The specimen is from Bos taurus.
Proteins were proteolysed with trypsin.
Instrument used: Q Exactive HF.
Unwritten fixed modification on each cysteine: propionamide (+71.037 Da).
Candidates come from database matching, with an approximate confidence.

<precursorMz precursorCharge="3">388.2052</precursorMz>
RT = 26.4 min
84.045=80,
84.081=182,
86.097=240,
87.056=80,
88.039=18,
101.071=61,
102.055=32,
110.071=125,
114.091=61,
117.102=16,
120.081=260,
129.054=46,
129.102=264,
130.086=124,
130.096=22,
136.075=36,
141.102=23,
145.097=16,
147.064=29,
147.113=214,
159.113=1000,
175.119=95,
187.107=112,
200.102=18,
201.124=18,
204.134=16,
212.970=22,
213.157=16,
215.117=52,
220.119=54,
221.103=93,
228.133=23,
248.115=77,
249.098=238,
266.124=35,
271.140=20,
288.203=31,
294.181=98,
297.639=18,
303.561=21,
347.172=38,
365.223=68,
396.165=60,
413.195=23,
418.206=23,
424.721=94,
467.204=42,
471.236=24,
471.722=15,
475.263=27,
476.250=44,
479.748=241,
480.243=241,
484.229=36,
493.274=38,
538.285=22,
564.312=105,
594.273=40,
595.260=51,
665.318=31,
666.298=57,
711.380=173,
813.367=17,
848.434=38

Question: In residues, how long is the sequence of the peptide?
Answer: 10 residues long.

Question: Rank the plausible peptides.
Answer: SVQHFAQAFK 0.99

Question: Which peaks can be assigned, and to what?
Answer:
a2 159.11
y1-H2O 129.10
imm. F 120.08
y8-NH3^2 480.24
y1 147.11
imm. K-NH3 84.08
y6 711.38
imm. H 110.07
y1-NH3 130.09
b2 187.11
y5 564.31
y2 294.18
y7^2 424.72
imm. Q-NH3 84.05
imm. Q 101.07
y4-NH3 476.25
y4 493.27
internal FAQ 347.17
y7 848.43
internal QHFA 484.23
internal QH 266.12
y4-H2O 475.26
internal FAQA 418.21
internal QHF 413.20
internal VQ 228.13
y9^2 538.29
internal AQA 271.14
internal AQ 200.10

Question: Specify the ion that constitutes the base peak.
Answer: The signal at m/z 159.113 corresponds to a2, namely the first 2 residues (SV), charge 1+, minus CO.

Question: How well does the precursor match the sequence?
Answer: We calculate m/z 388.2050, so the error is +0.6 ppm.